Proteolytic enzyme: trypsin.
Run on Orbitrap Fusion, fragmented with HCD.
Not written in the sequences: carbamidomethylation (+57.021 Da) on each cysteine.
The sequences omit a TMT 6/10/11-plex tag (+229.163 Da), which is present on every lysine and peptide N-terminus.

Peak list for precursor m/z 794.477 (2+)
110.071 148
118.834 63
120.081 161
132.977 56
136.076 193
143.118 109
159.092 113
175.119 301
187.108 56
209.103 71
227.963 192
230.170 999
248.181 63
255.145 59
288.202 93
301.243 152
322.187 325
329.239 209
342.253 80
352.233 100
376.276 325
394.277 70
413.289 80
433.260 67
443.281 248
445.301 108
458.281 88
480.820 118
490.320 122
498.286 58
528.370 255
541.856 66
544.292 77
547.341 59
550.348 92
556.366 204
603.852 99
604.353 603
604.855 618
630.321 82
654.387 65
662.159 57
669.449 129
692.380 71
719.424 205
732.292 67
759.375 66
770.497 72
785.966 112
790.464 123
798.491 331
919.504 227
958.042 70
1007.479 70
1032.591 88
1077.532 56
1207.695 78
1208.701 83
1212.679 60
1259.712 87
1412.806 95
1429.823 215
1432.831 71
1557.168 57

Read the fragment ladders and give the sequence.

From precursor m/z 794.477 and charge 2+, the neutral mass comes to 1586.939 Da.

From a start of water plus a proton (19.018), the y ions read from the C-terminal end:
y1 376.276: +357.258 = K(+229.16)
y2 490.320: +114.044 = N
y4 719.424: +229.104 = maybe Q + T; order not shown
y5 790.464: +71.040 = A
y6 919.504: +129.040 = E
y7 1032.591: +113.087 = L/I
y9 1259.712: +227.121 = maybe A + R, or L/I + N, or Q + V; order not shown
End of the y ladder to MH+: 328.23 = V with the terminal +229.16

b ladder (N-terminus first), start = proton (1.007):
b1 329.239: +328.232 = V with the terminal +229.16
b2 443.281: +114.042 = N
b3 556.366: +113.085 = L/I
b4 669.449: +113.083 = L/I
b5 798.491: +129.042 = E
b(n) 1212.679: +414.188 = a gap, not read here
Subtracting water and the last b ion from MH+: 357.26 = K(+229.16)

Reading, N- to C-terminus: VNLLEA[229.104 Da]NK (unresolved stretches are given as masses). Each L may be isoleucine.

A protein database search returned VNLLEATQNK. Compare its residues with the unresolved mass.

229.104 Da is TQ, whose residues add up to 229.106.
Calculated mass 1586.940 Da; observed 1586.939 Da.

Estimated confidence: secure
Explained peaks:
230.170 intact tag
301.243 a1
329.239 b1
376.276 y1
443.281 b2
490.320 y2
528.370 a3
556.366 b3
669.449 b4
719.424 y4
770.497 a5
785.966 parent-NH3++
790.464 y5
798.491 b5
919.504 y6
1032.591 y7
1212.679 b9
1259.712 y9